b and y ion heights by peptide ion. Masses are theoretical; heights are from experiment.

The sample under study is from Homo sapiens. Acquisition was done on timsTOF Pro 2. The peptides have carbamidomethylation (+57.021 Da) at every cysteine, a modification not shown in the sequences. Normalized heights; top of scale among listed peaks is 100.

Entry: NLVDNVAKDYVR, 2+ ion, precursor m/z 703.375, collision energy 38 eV
228.134 22 b2
274.187 12 y2
327.203 6 b3
437.251 51 y3
442.230 27 b4
552.278 36 y4
556.273 19 b5
655.341 18 b6
680.373 52 y5
751.410 72 y6
850.478 43 y7
964.521 44 y8
969.500 6 b9
1079.548 100 y9
1178.616 37 y10
1231.632 12 b11
1291.700 6 y11

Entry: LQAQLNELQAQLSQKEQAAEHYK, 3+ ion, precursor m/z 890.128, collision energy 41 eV
242.150 34 b2
310.176 27 y2
313.187 52 b3
441.246 10 b4
447.235 56 y3
488.230 10 y8++
554.330 25 b5
576.278 51 y4
647.315 10 y5
659.823 41 y11++
716.365 26 y12++
718.352 29 y6
780.394 12 y13++
815.913 21 y14++
879.942 92 y15++
910.499 58 b8
936.484 23 y16++
1001.005 47 y17++
1058.027 52 y18++
1109.595 10 b10
1114.569 40 y19++
1178.598 94 y20++
1180.104 24 b21++
1214.117 100 y21++
1261.635 49 b22++
1278.146 11 y22++
1318.639 12 y11
1431.723 23 y12

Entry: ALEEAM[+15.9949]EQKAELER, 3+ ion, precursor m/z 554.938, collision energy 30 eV
304.162 84 y2
314.171 12 b3
373.214 48 y6++
417.246 100 y3
546.288 36 y4
575.282 80 y9++
610.801 100 y10++
617.325 65 y5
675.322 83 y11++
739.843 14 y12++
745.420 63 y6
873.479 12 y7
1002.521 12 y8

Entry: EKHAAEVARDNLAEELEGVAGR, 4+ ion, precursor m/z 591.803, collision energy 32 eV
232.140 19 y2
303.178 11 y3
383.198 22 b7++
395.204 7 b3
402.246 6 y4
459.267 100 y5
466.241 54 b4
496.767 39 b9++
537.278 42 b5
554.281 7 b10++
588.310 68 y6
611.302 30 b11++
667.844 41 b12++
701.394 30 y7
703.363 34 b13++
765.389 12 b7
767.884 11 b14++
830.437 11 y8
832.405 17 b15++
836.426 23 b8
888.947 19 b16++
959.479 28 y9
1030.516 5 y10
1221.597 18 b11